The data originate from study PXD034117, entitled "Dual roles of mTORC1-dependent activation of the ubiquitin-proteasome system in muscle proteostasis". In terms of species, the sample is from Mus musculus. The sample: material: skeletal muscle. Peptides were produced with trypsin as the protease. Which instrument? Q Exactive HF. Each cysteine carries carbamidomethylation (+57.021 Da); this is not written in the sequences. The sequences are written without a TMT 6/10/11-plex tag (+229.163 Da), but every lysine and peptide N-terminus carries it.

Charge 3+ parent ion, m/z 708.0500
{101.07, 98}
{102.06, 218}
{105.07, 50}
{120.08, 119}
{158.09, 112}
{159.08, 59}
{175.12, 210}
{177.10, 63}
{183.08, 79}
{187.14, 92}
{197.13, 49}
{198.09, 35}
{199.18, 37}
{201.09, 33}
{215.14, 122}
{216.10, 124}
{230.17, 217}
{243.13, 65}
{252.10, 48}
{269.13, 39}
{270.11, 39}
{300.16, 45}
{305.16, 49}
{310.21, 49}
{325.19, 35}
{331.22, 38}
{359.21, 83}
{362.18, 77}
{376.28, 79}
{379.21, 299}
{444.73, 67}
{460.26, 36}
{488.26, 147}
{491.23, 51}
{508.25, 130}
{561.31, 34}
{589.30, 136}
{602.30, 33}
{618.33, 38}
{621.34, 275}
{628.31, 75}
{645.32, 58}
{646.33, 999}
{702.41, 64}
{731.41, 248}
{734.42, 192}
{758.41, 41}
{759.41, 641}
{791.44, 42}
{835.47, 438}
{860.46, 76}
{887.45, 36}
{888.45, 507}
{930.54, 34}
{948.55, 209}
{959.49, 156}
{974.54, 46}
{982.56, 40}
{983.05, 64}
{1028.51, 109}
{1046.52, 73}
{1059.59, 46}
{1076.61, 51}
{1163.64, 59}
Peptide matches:
1) EETGIEASQLTIIEGFR (confident, 99%)
Chemical formula: C90[13C]4H153N22[15N]O32 | Calculated mass: 2121.1157 Da | Explained intensity: 89% | Cleavages seen: 15 of 16 | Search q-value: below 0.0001 | Taxon: Mus musculus | Precursor neutral mass: 2121.128 Da | Residues whose order the peaks leave open: G15-F16
Peaks accounted for: imm(Q) 101.07, imm(E) 102.06, imm(F) 120.08, y1-NH3 158.09, internal-TG 159.08, y1 175.12, internal-EA-H2O 183.08, internal-LT-CO 187.14, internal-LT-H2O 197.13, internal-SQ-H2O 198.09, internal-EA 201.09, internal-LT 215.14, internal-SQ 216.10, intact tag 230.17, internal-IE 243.13, internal-GIE 300.16, y2-NH3 305.16, a1 331.22, b1 359.21, y3-NH3 362.18, y3 379.21, a2 460.26, b2 488.26, y4-NH3 491.23, y4 508.25, a3 561.31, b3 589.30, a4 618.33, y5 621.34, b4-H2O 628.31, b4 646.33, a5 731.41, y6 734.42, y14-H2O²⁺ 758.41, b5 759.41, y7 835.47, a6 860.46, b6 888.45, y8-H2O 930.54, y8 948.55, b7 959.49, b8-H2O 1028.51, b8 1046.52, y9-NH3 1059.59, y9 1076.61, y10 1163.64